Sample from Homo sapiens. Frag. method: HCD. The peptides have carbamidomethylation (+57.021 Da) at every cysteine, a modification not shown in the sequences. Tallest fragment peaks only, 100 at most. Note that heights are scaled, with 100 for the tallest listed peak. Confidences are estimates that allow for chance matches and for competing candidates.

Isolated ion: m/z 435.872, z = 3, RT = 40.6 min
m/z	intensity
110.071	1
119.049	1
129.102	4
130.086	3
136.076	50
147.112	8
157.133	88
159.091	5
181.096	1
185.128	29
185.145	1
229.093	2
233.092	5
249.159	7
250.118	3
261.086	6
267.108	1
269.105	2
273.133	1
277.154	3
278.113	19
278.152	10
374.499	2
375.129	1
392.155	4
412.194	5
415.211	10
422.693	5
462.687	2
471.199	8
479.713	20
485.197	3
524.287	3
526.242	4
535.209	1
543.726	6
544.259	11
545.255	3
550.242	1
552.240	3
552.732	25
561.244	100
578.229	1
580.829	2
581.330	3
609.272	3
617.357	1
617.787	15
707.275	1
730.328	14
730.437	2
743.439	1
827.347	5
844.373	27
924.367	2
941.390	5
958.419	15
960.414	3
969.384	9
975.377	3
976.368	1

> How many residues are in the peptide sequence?
Number of residues: 10.

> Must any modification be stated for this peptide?
No, there is none to report.

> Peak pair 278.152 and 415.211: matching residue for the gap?
The spacing of 137.059 matches histidine (H), whose residue mass is 137.059.

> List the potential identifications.
ALYNNWEHMK - firm, 99%

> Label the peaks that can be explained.
* 110.071 = imm(H)
* 129.102 = y(1)-18
* 130.086 = y(1)-17
* 136.076 = imm(Y)
* 147.112 = y(1)
* 157.133 = a(2)
* 159.091 = imm(W)
* 185.128 = b(2)
* 229.093 = int. NN
* 249.159 = int. LY-28
* 250.118 = int. YN-28
* 267.108 = int. EH
* 269.105 = int. HM
* 277.154 = int. LY
* 278.113 = int. YN
* 278.152 = y(2)
* 374.499 = y(8)^3+
* 392.155 = int. YNN
* 412.194 = y(9)^3+
* 415.211 = y(3)
* 422.693 = y(6)^2+
* 471.199 = y(7)-17^2+
* 479.713 = y(7)^2+
* 526.242 = y(4)-18
* 544.259 = y(4)
* 552.240 = y(8)-18^2+
* 552.732 = y(8)-17^2+
* 561.244 = y(8)^2+
* 609.272 = y(9)-17^2+
* 617.787 = y(9)^2+
* 730.328 = y(5)
* 827.347 = y(6)-17
* 844.373 = y(6)
* 941.390 = y(7)-17
* 958.419 = y(7)